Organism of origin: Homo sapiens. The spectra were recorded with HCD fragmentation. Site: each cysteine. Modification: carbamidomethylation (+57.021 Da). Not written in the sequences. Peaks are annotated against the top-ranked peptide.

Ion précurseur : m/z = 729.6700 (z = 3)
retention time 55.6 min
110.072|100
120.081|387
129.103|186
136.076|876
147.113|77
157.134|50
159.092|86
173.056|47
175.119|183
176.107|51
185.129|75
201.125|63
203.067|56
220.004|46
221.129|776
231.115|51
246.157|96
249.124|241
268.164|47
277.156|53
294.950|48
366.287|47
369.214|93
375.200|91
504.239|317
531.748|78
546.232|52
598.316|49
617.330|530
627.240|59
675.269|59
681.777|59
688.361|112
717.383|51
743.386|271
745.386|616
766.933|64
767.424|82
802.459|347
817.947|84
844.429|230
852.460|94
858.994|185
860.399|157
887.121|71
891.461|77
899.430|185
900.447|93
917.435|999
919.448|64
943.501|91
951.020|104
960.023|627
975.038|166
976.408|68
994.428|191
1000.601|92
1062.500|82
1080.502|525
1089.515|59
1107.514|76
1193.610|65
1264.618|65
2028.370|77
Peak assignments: 175.119 is y1; 246.157 is y2; 375.200 is y3; 504.239 is y4; 617.330 is y5; 688.361 is y6; 745.386 is y7; 917.435 is y9; 1080.502 is y10; 1264.618 is y12; 546.232 is b6; 675.269 is b7; 994.428 is b10; 1107.514 is b11; 899.430 is y9-H2O; 531.748 is y10-H2O++; 157.134 is int(AL-CO); 173.056 is int(GD); 185.129 is int(AL); 221.129 is int(FT-CO); 231.115 is int(FT-H2O); 249.124 is int(FT); 277.156 is int(LY); 120.081 is F immonium; 136.076 is Y immonium; 159.092 is W immonium
Best candidate: SSGGWAEFTALYGDGALEEAR [0.99]
Theoretical neutral mass: 2185.9916 Da | Mass error: -1.6 ppm | Stretches of unproven order: S1-A6, F8-T9, G13-D14